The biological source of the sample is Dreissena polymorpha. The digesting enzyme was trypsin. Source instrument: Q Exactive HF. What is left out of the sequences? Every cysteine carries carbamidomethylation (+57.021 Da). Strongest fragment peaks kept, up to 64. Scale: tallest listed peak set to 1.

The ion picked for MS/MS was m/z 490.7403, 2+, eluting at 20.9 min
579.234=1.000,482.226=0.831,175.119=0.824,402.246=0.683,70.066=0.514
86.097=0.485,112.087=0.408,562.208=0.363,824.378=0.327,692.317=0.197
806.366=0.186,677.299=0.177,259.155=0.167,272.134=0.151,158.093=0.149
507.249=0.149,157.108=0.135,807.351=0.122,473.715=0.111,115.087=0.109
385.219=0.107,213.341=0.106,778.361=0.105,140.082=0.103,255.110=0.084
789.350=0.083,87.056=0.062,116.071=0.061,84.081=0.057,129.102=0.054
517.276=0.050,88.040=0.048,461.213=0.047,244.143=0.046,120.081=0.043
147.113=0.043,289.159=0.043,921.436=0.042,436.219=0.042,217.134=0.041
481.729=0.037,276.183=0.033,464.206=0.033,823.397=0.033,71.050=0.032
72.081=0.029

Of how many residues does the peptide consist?
Residue count: 7.

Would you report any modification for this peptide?
No, none to report.

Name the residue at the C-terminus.
R, that is, arginine.

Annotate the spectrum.
Imm-L/I: 86.097
Imm-N: 87.056
Imm-D: 88.040
Imm-R-NH3: 112.087
Imm-F: 120.081
y1-H2O: 157.108
y1-NH3: 158.093
y1: 175.119
y2-NH3: 272.134
a2: 276.183
y2: 289.159
y3-NH3: 385.219
y3: 402.246
a3: 436.219
b3: 464.206
precursor-H2O^2+: 481.729
precursor-NH3^2+: 482.226
y4: 517.276
b4-NH3: 562.208
b4: 579.234
y5: 677.299
b5: 692.317
a6: 778.361
b6-NH3: 789.350
b6: 806.366
y6-NH3: 807.351
y6: 824.378

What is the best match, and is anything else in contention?
  RFCDLNR - 99%

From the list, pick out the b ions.
b3, b4, b5 and b6.

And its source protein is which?
Large ribosomal subunit protein uL13 (DPMN_051088, A0A9D4CH97), residues 135 to 141.